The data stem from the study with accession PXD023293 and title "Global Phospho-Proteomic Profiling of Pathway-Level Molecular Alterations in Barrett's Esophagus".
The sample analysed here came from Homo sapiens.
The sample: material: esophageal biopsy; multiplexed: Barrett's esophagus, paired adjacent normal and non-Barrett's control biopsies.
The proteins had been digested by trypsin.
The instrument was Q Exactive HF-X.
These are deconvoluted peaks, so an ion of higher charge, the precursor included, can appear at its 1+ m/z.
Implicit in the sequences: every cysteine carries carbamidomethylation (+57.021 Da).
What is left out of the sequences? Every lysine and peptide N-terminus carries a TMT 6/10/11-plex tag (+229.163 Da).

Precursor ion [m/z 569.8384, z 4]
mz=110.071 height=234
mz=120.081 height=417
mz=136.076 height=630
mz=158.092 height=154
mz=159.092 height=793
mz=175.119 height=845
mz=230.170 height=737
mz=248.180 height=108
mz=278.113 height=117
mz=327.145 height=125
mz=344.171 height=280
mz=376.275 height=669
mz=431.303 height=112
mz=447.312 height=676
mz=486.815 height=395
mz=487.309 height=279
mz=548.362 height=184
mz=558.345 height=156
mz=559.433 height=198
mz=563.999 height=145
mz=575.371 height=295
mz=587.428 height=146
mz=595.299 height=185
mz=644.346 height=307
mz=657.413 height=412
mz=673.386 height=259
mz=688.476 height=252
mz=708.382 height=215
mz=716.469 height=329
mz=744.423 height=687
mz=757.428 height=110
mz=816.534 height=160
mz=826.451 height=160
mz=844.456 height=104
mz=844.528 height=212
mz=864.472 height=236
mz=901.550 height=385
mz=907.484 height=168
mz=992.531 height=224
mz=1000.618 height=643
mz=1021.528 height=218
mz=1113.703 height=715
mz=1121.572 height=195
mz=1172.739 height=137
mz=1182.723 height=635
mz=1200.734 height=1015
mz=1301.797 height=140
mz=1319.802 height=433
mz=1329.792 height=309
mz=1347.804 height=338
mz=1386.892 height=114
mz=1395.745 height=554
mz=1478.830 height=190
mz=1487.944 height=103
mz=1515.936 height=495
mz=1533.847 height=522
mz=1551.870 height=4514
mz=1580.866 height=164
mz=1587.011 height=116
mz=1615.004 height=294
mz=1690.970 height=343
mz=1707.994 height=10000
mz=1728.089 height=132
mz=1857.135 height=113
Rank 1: LEGDLSLADKEVTAK
Confidence: 50%
Next best: LEGDLSLAEKDVTAK (prob. 40%)
Labelled peaks, assuming the first: 376.28: y1+, 447.31: y2+, 548.36: y3+, 1319.80: y8+, 644.35: b4+, 757.43: b5+, 844.46: b6+, 826.45: b6-H2O+, 230.17: cleaved tag